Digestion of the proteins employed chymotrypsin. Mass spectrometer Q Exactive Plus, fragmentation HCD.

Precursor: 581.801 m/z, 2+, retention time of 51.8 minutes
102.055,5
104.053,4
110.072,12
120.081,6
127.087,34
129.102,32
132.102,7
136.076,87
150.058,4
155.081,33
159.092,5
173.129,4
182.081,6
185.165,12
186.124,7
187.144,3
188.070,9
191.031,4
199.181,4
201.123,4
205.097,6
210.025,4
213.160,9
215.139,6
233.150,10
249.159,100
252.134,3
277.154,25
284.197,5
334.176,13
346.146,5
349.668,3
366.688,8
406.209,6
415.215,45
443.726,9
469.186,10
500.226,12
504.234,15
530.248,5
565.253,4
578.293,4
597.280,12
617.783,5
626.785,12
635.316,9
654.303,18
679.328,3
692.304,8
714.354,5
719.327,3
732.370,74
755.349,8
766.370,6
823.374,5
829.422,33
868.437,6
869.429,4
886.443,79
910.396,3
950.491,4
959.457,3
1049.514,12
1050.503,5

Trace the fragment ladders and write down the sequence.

The precursor at m/z 581.801, charge 2+, has a neutral mass of 1161.587 Da.

y series (read from the C-terminus; start 19.018, water plus a proton):
y1 132.102: +113.084 = L/I
y2 233.150: +101.048 = T
y? 578.293: +345.143 = an open gap
y? 635.316: +57.023 = G
y? 732.370: +97.054 = P
y? 829.422: +97.052 = P
y? 886.443: +57.021 = G
y? 1049.514: +163.071 = Y
Subtract the last y ion from the whole peptide (MH+): 113.08 = L/I

b series (read from the N-terminus; start 1.007, a proton):
b2 277.154: +276.147 = possibly L/I + Y (order not shown)
b3 334.176: +57.022 = G

So far the sequence reads LYGPPG[gap 345.143]TL, with masses in place of the unread parts. I and L are not distinguished.

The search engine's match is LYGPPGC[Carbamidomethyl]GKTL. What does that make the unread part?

C[Carbamidomethyl]GK accounts for the 345.143 gap (calc. 345.147).
Total: 1161.585 Da calculated, 1161.587 Da from the precursor.

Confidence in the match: 0.99
Ions assigned: a2 = 249.16 | imm(Y) = 136.08 | y9 = 886.44 | y7 = 732.37 | y8++ = 415.22 | int GP-CO = 127.09 | y8 = 829.42 | int GP = 155.08 | b2 = 277.15 | b3 = 334.18 | int PPGC[Carbamidomethyl]GK = 597.28 | int PGC[Carbamidomethyl]GK = 500.23 | y10 = 1049.51 | y2 = 233.15 | int PPGC[Carbamidomethyl]G = 469.19 | y9++ = 443.73 | y6 = 635.32 | y7++ = 366.69 | int GK = 186.12 | y1 = 132.10 | y9-H2O = 868.44 | y8-H2O++ = 406.21 | y2-H2O = 215.14 | y7-H2O = 714.35 | y5 = 578.29 | int GPP = 252.13